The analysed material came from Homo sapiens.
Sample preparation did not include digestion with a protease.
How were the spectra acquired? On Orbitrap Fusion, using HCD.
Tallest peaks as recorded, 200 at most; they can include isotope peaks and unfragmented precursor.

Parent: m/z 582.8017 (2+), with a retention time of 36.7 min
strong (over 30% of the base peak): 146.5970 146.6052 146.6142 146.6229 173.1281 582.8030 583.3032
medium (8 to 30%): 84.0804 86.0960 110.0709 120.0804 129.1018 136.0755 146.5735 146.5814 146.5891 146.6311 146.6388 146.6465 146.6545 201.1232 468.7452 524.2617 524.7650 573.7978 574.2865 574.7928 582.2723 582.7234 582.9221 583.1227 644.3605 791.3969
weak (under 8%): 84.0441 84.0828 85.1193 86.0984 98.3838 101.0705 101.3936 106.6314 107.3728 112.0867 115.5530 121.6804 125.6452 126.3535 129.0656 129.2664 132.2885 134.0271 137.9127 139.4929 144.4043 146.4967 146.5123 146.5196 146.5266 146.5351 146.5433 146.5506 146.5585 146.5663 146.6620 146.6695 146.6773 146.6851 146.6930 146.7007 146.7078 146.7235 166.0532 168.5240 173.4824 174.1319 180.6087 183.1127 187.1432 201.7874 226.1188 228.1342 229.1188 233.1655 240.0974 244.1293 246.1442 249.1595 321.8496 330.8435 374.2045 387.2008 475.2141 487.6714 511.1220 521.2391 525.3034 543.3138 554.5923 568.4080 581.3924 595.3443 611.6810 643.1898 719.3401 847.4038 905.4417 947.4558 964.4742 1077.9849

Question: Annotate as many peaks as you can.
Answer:
  246.1442 y2
  374.2045 y3
  521.2391 y4
  964.4742 y8
  201.1232 b2
  543.3138 b5
  644.3605 b6
  791.3969 b7
  524.2617 b9++
  228.1342 y2-H2O
  229.1188 y2-NH3
  947.4558 y8-NH3
  183.1127 b2-H2O
  525.3034 b5-H2O
  387.2008 b7-H2O++
  173.1281 a2
  573.7978 precursor-H2O++
  574.2865 precursor-NH3++
  582.8030 precursor++
  84.0441 imm(Q-NH3)
  84.0804 imm(K-NH3)
  86.0960 imm(L/I)
  101.0705 imm(Q)
  174.1319 a2 iso1
  524.7650 b9++ iso1
  574.7928 precursor-NH3++ iso1
  583.3032 precursor++ iso1

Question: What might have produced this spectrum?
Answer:
1. SLDKVTM[+15.9949]QQV - very strong

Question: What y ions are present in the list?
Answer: y2, y3, y4 and y8.

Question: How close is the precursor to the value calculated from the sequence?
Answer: Against the calculated m/z of 582.8001, the error is +2.8 ppm.

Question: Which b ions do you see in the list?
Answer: b2, b5, b6, b7 and b9.

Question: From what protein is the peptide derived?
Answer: Calcium uptake protein 1, mitochondrial (MICU1, Q9BPX6), residues 390 to 399.